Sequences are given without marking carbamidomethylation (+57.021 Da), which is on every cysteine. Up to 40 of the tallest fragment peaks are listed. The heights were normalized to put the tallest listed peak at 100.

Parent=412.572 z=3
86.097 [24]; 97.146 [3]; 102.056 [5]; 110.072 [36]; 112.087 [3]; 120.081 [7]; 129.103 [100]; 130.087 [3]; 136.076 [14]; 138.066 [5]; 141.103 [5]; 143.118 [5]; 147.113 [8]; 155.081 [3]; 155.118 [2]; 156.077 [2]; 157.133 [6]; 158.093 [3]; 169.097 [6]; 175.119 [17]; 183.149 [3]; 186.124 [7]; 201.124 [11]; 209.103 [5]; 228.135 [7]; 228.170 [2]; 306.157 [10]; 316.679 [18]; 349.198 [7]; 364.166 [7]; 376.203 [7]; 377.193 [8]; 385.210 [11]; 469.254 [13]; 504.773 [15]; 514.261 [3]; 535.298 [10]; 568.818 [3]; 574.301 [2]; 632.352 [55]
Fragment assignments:
175.119 y1+
535.298 y5+
632.352 y6+
316.679 y6++
385.210 y7++
469.254 y9++
504.773 y10++
568.818 y11++
228.170 b2+
158.093 y1-NH3+
141.103 b3-H2O++
155.081 PG internal
169.097 AP internal
209.103 AH internal
306.157 PAH internal
377.193 APAH internal
110.072 imm(H)
112.087 imm(R-NH3)
120.081 imm(F)
Sequence: VKAPAHPGGFVR, probability 0.99
PTMs: none | Calculated mass: 1234.6935 Da | Cleavages seen: 7 of 11 | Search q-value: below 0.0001 | From protein: Plasmid maintenance system antidote protein, XRE family (Pden_1963, A1B3G1) | Order taken from the database: P4-A5, G8-V11

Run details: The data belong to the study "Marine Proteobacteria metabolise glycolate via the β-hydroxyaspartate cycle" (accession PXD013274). organism=Paracoccus denitrificans PD1222. Sample details: strain: PD1222; material: cells; time: mid-exponential phase; extract: SDS lysate, tryptic peptides (SP3). For digestion, trypsin was used. Spectrometer: Q Exactive.